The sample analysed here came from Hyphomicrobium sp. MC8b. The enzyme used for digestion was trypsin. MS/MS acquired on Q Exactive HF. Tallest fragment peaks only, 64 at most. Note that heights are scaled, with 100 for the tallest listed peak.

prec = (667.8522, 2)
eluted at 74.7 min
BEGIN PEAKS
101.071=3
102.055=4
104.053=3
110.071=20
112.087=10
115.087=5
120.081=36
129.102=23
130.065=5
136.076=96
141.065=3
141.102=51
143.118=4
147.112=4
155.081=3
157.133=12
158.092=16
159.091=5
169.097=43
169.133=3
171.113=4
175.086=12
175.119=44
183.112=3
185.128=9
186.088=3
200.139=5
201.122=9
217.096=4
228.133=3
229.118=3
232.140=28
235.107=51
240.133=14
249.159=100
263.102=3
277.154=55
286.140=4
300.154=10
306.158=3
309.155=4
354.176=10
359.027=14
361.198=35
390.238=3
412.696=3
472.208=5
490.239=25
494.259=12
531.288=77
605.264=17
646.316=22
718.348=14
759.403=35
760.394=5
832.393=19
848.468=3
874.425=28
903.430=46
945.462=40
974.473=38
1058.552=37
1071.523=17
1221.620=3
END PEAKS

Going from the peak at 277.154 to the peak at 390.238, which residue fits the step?
The match is leucine or isoleucine (L/I): gap 113.084, residue mass 113.084.

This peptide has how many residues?
The peptide is 12 residues long.

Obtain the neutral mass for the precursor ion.
Neutral mass = 2 × (m/z − 1.00728) = 1333.690 Da.

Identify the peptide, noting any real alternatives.
LYLADLDGIEGR
Certainty: 99%
Not ruled out: n/a

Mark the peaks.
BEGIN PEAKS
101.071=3 ?
102.055=4 immonium E
104.053=3 ?
110.071=20 ?
112.087=10 immonium R-NH3
115.087=5 ?
120.081=36 ?
129.102=23 ?
130.065=5 ?
136.076=96 immonium Y
141.065=3 ?
141.102=51 ?
143.118=4 internal GI-CO
147.112=4 ?
155.081=3 ?
157.133=12 internal LA-CO
158.092=16 y1-NH3
159.091=5 ?
169.097=43 ?
169.133=3 ?
171.113=4 internal GI
175.086=12 ?
175.119=44 y1
183.112=3 ?
185.128=9 internal LA
186.088=3 ?
200.139=5 ?
201.122=9 internal DL-CO
217.096=4 ?
228.133=3 ?
229.118=3 internal DL
232.140=28 y2
235.107=51 ?
240.133=14 ?
249.159=100 a2
263.102=3 ?
277.154=55 b2
286.140=4 internal LDG
300.154=10 internal LAD
306.158=3 ?
309.155=4 ?
354.176=10 ?
359.027=14 ?
361.198=35 ?
390.238=3 b3
412.696=3 ?
472.208=5 ?
490.239=25 ?
494.259=12 ?
531.288=77 y5
605.264=17 ?
646.316=22 y6
718.348=14 ?
759.403=35 y7
760.394=5 ?
832.393=19 ?
848.468=3 ?
874.425=28 y8
903.430=46 ?
945.462=40 y9
974.473=38 ?
1058.552=37 y10
1071.523=17 ?
1221.620=3 y11
END PEAKS

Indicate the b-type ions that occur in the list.
b2 and b3.

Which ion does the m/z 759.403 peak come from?
m/z: 759.403 | Ion: y7 | Description: the last 7 residues (LDGIEGR), charge 1+